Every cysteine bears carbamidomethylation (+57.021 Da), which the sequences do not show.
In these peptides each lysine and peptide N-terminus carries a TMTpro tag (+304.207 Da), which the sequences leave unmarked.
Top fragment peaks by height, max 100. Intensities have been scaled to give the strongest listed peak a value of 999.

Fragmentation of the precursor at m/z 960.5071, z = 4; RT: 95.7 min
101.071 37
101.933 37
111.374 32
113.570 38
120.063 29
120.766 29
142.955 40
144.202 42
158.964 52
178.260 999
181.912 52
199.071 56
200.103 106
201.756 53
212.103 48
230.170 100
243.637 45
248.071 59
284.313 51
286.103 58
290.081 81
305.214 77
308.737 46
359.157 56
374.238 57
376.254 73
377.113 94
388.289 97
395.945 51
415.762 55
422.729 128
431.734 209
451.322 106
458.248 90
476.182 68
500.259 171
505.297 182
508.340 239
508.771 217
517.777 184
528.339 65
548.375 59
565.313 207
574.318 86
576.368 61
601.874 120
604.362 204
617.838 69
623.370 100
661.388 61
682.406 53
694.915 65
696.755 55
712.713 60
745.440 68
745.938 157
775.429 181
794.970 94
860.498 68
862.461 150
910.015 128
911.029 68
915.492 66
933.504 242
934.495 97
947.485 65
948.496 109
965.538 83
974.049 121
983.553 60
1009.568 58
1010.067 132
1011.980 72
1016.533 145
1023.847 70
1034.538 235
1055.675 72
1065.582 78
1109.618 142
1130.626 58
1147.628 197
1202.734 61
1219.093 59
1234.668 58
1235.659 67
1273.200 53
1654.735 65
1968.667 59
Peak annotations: {"451.322": "y1", "508.340": "y2", "623.370": "y3", "1055.675": "y4", "528.339": "y4^2", "1202.734": "y5", "601.874": "y5^2", "694.915": "y6^2", "745.440": "y7^2", "794.970": "y8^2", "910.015": "y10^2", "974.049": "y11^2", "1009.568": "y12^2", "376.254": "b1", "505.297": "b2", "604.362": "b3", "661.388": "b4", "775.429": "b5", "862.461": "b6", "933.504": "b7", "1034.538": "b8", "1147.628": "b9", "1234.668": "b10", "965.538": "y11-NH3^2", "915.492": "b7-H2O", "1016.533": "b8-H2O", "576.368": "a3", "359.157": "internal QTE", "377.113": "internal SCE", "476.182": "internal SCEV", "101.071": "immonium Q", "305.214": "cleaved tag", "1010.067": "y12^2 13C"}
Rank 1: AEVGNSATLSCEVAQAQTEVTWFKDGK
Certainty: confident
PTMs: only the fixed ones
Formula: C149[13C]21H271N37[15N]6O54S
Monoisotopic mass: 3838.0029 Da
Error: -0.9 ppm
Species: Mus musculus
Observed mass: 3837.999 Da

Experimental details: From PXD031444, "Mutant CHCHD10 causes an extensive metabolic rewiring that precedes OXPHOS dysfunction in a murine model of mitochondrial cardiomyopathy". Sampled organism(s): Mus musculus. Conditions of this sample: material: heart. Enzyme: trypsin. Acquisition: HCD on Orbitrap Fusion Lumos.